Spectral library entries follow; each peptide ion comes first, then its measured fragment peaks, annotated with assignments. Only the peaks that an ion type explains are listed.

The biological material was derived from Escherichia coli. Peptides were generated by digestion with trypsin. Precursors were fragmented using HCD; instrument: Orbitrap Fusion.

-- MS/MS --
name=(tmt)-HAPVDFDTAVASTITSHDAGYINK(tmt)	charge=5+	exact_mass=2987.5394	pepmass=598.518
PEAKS
110.0709 : 9.1 imm H, 120.0804 : 11.0 imm F, 136.0752 : 54.5 imm Y, 367.2344 : 11.0 b1, 375.2133 : 40.7 b5++, 376.2813 : 34.7 y1, 438.2720 : 36.2 b2, 448.7477 : 8.8 b6++, 473.2981 : 11.7 y2-NH3, 490.3245 : 100.0 y2,
506.2611 : 39.5 b7++, 547.7800 : 67.8 b8-H2O++, 556.7850 : 27.5 b8++, 557.2863 : 30.5 b8++ isotope, 583.2986 : 25.2 b9-H2O++, 583.7999 : 26.7 b9-H2O++ isotope, 592.3033 : 20.3 b9++, 603.4084 : 17.5 y3, 634.3934 : 10.6 b4, 749.4184 : 18.8 b5,
823.4943 : 7.5 y5, 1112.0518 : 9.6 b20++, 1112.5522 : 20.4 b8
Conf.: very high

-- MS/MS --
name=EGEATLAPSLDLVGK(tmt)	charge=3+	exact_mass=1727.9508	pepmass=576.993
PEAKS
185.0919 : 5.4 internal PS, 187.0712 : 3.8 b2, 201.0868 : 3.0 internal EA, 201.1232 : 4.6 internal SL, 229.1182 : 3.5 internal LD, 258.1084 : 3.3 internal GEA, 298.1033 : 5.1 b3-H2O, 369.1402 : 2.8 b4-H2O, 376.2818 : 30.3 y1, 433.3032 : 100.0 y2,
470.1880 : 6.1 b5-H2O, 532.3716 : 37.4 y3, 583.2720 : 7.3 b6-H2O, 645.4553 : 6.8 y4, 654.3087 : 9.2 b7-H2O, 672.3192 : 6.2 b7, 760.4817 : 7.7 y5
Conf.: very high